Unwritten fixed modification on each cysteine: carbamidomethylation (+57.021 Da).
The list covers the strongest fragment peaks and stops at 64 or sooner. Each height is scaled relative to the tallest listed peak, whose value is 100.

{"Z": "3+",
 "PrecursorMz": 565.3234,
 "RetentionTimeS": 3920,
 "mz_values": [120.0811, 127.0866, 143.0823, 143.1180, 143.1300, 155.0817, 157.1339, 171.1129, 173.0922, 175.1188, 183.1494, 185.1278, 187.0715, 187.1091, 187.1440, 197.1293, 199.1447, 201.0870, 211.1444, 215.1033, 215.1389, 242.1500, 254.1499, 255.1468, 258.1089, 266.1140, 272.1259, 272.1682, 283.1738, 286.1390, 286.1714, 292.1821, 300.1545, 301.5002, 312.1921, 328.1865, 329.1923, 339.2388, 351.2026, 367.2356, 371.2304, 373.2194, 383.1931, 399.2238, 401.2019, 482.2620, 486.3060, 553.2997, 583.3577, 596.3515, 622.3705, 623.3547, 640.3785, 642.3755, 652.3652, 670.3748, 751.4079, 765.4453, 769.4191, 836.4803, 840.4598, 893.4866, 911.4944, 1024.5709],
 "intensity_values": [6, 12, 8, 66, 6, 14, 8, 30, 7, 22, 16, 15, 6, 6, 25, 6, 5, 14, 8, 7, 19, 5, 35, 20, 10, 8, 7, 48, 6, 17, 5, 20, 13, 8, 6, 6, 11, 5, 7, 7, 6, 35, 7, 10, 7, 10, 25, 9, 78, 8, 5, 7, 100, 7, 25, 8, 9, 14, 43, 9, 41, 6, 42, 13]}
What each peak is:
175.1188 y1
272.1682 y2
373.2194 y3
486.3060 y4
583.3577 y5
292.1821 y5(2+)
640.3785 y6
769.4191 y7
840.4598 y8
911.4944 y9
1024.5709 y10
171.1129 b2
670.3748 b7
255.1468 y2-17
283.1738 y5-18(2+)
622.3705 y6-18
623.3547 y6-17
751.4079 y7-18
893.4866 y9-18
254.1499 b3-18
367.2356 b4-18
553.2997 b6-18
652.3652 b7-18
765.4453 b8-18
836.4803 b9-18
143.1180 a2
127.0866 internal GP-28
143.0823 internal AA
155.0817 internal GP
157.1339 internal LA-28
173.0922 internal AE-28
183.1494 internal PL-28
185.1278 internal LA
187.0715 internal AD
187.1091 internal DV-28
187.1440 internal LT-28
197.1293 internal LT-18
201.0870 internal AE
211.1444 internal PL
215.1033 internal DV
215.1389 internal LT
258.1089 internal AEG
272.1259 internal AAE
286.1390 internal ADV
300.1545 internal LAD
312.1921 internal PLT
328.1865 internal DVL
399.2238 internal LADV
401.2019 internal TLAD
Possible peptides:
1. GLTLADVLAAEGPLTPR (very strong, 99%)
PTMs: none; Share of listed intensity explained: 90%; Bond coverage: 11 of 16; Order not fixed by the main ion series: G1-L2, T3-V7

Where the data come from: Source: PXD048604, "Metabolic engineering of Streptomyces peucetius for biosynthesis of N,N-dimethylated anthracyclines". Source species: Streptomyces peucetius subsp. caesius. The protease here was trypsin. Data were collected with HCD fragmentation on Q Exactive HF.